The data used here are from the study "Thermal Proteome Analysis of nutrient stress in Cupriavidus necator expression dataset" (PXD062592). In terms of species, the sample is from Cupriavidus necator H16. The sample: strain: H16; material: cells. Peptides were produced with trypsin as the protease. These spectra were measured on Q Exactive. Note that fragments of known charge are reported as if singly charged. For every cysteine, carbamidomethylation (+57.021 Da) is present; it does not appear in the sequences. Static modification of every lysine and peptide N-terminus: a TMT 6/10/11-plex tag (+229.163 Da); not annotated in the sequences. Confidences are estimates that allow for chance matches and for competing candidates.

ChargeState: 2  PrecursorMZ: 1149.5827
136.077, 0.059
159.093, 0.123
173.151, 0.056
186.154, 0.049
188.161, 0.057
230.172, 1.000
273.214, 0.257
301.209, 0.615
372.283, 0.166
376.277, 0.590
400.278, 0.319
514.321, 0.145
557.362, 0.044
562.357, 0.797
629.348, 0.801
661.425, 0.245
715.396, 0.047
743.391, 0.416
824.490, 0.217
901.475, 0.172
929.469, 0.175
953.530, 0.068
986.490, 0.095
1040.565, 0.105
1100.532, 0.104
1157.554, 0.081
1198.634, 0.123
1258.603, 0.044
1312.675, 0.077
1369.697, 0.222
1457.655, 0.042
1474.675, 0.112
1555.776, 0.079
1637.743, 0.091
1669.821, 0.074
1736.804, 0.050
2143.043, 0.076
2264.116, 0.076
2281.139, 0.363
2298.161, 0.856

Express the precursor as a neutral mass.
2297.151 Da; that is (m/z − 1.00728) times 2.

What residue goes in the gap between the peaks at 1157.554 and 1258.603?
Observed difference: 101.049. Matching residue: threonine (T). Residue mass: 101.048.

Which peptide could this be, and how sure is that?
AVNDNWGNGTSEYVWK (near certain)

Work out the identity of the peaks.
tag ion	230.172
precursor	2298.161
b4	629.348
y2	562.357
b1	301.209
y1	376.277
b5	743.391
b2	400.278
a1	273.214
y3	661.425
y10	1369.697
y4	824.490
b6	929.469
a6	901.475
a2	372.283
b3	514.321
y8	1198.634
immonium W	159.093
b12	1474.675
y6	1040.565
b8	1100.532
b7	986.490
b13	1637.743
b9	1157.554
y11	1555.776
y9	1312.675
y12	1669.821
y5	953.530
immonium Y	136.077
b14	1736.804
a5	715.396
b10	1258.603
b12-NH3	1457.655